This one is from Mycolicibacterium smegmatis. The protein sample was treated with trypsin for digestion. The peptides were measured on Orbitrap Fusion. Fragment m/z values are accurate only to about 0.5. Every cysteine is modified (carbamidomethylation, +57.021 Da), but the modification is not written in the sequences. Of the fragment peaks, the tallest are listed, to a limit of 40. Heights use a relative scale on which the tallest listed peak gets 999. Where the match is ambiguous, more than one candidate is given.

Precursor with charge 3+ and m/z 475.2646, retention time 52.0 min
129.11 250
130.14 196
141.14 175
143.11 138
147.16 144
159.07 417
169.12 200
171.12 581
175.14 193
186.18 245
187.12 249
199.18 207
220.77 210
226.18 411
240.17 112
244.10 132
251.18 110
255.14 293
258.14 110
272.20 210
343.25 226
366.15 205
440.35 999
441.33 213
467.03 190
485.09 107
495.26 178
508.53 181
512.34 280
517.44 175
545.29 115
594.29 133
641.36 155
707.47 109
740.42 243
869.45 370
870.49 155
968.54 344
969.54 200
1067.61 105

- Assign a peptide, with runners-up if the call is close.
  LGSVVVEVEHLDK [99%]

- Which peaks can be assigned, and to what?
  147.16 [y1]; 512.34 [y4]; 641.36 [y5]; 740.42 [y6]; 869.45 [y7]; 968.54 [y8]; 485.09 [y8(2+)]; 1067.61 [y9]; 171.12 [b2]; 258.14 [b3]; 129.11 [y1-H2O]; 244.10 [y2-H2O]; 495.26 [y4-NH3]; 240.17 [b3-H2O]; 143.11 [a2]; 870.49 [y7 iso1]; 969.54 [y8 iso1]

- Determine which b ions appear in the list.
  b2 and b3.